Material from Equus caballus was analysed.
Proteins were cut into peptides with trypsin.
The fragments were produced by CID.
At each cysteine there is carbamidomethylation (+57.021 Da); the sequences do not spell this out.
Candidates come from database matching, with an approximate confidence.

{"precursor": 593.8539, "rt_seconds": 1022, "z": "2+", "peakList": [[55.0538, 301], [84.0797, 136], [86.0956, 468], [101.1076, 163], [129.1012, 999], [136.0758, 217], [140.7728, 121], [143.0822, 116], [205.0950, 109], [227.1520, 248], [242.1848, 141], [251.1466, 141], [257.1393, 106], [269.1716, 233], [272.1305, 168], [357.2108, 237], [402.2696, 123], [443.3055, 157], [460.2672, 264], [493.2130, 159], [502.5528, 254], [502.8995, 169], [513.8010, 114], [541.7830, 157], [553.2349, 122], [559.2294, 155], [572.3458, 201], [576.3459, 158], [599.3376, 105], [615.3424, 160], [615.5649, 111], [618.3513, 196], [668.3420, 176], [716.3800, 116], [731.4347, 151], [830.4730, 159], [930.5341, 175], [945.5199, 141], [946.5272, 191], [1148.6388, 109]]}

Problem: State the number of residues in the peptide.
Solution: Residues: 11.

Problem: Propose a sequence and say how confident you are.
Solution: LKDVISEAIAK
Certainty: 0.99

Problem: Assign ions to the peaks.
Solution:
y4	402.27
y7	731.43
y9	945.52
b2	242.18
b3	357.21
y1-18	129.10
immonium K-17	84.08
immonium L/I	86.10
immonium K	101.11

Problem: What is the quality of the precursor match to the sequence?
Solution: The error is -3.1 ppm, given a calculated m/z of 593.8557.

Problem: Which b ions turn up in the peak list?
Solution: b2 and b3.